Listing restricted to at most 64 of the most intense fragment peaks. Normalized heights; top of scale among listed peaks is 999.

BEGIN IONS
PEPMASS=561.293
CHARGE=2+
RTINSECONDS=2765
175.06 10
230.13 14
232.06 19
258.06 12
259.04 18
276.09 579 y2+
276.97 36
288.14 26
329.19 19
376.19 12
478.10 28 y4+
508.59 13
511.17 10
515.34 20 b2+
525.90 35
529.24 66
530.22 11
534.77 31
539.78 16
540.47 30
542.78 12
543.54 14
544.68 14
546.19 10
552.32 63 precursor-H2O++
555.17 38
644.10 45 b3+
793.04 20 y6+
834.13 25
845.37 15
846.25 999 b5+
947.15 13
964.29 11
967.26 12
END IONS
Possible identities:
1) [TMT6plex]-VWESDTR (prob. 95%)
PTMs: a TMT 6/10/11-plex tag on the N-terminus | Monoisotopic mass: 1120.5716 Da | Cleavages seen: 4 of 6 | Protein: Arf-GAP with GTPase, ANK repeat and PH domain-containing protein 2 (Agap2, Q3UHD9) | Protein's organism: Mus musculus | Measured neutral mass: 1120.571 Da | Residues the ladder does not order: S4-D5, T6-R7

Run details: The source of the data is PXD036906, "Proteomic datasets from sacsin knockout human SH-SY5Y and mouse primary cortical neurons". The sample material stems from Mus musculus. Enzymatic digestion was performed using trypsin. Acquired with CID fragmentation. Fragment m/z values are accurate only to about 0.5.